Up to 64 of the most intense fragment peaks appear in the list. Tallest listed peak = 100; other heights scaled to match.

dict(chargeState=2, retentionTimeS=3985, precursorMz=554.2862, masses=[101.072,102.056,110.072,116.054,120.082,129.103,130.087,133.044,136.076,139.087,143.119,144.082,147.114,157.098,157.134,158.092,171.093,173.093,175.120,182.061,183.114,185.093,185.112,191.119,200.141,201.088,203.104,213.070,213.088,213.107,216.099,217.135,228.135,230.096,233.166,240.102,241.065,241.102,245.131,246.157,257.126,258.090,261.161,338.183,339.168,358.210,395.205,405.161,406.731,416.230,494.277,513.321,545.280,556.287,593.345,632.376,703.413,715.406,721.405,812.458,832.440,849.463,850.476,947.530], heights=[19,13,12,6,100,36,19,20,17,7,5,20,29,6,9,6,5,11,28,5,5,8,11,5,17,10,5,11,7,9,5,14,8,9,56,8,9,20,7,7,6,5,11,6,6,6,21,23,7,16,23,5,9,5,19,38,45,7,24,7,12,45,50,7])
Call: C(+57.02)PFAGTVSIR (99%)
Modifications: carbamidomethylation on C1
Molecular formula: C48H78N14O14S
Explained intensity: 34%
Backbone bonds with an ion: 5 of 9
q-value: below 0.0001
Taxon: Candida albicans
Observed mass: 1106.558 Da
Order not fixed by the main ion series: G5-I9
Assigned peaks:
* 120.082 = immonium F
* 850.476 = y8
* 703.413 = y7
* 632.376 = y6
* 175.120 = y1
* 405.161 = b3
* 133.044 = a1
* 545.280 = precursor-H2O²⁺
* 230.096 = a2
* 947.530 = y9
* 158.092 = y1-NH3
* 358.210 = y3-NH3
* 258.090 = b2

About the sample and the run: The sample analysed here came from Candida albicans. Conditions of this sample: material: isolated mitochondria; extract: FASP trypsin digest. The proteins had been digested by trypsin. Tandem mass spectra were obtained on LTQ Orbitrap Elite by means of HCD fragmentation.